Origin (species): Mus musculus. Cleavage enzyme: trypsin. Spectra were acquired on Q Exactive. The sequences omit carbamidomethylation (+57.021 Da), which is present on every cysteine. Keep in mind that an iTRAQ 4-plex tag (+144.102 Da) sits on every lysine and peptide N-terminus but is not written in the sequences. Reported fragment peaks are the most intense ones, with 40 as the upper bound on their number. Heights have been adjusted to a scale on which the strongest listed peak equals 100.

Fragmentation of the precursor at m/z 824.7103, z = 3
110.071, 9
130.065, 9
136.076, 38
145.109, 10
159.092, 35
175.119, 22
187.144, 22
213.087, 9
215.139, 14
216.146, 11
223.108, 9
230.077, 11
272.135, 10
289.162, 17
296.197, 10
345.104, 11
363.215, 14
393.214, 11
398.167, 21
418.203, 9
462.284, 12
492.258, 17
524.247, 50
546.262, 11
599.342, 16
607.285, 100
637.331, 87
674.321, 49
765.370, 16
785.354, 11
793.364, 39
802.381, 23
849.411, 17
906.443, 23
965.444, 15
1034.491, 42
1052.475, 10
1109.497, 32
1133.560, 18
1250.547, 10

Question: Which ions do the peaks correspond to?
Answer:
175.119 y1
289.162 y2
418.203 y3
546.262 y4
674.321 y6
802.381 y7
965.444 y8
1052.475 y9
1109.497 y10
216.146 b1
363.215 b2
492.258 b3
607.285 b4
793.364 b5
906.443 b6
1250.547 b9
272.135 y2-NH3
785.354 y7-NH3
765.370 a5
230.077 int. ND
345.104 int. NDD
136.076 immonium Y
159.092 immonium W
145.109 tag ion

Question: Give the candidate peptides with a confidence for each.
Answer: AFEDWLNDDLGSYQGAQENR
Assignment confidence: 99%

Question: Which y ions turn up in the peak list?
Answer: y1, y2, y3, y4, y6, y7, y8, y9 and y10.

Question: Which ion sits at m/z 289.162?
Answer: m/z 289.162: y2, the last 2 residues (NR), charge 1+.